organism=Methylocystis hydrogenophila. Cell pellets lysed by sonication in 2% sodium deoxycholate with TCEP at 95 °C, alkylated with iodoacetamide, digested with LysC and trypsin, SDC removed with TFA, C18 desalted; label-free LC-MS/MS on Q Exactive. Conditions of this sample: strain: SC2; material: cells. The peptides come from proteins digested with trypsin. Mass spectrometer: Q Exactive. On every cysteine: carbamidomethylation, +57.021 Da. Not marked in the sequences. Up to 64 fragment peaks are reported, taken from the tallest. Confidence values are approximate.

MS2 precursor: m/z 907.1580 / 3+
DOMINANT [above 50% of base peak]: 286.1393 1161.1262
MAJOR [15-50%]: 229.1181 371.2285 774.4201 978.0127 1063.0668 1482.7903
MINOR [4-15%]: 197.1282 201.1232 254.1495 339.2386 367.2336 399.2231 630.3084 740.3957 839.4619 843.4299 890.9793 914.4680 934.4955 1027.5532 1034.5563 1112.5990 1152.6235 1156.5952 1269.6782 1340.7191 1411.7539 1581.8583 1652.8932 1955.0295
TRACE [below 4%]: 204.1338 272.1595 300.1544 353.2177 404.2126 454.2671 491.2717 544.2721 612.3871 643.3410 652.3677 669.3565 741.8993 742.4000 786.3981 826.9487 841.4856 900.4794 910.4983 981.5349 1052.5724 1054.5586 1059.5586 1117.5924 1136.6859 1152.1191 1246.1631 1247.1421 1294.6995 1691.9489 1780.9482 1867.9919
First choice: none found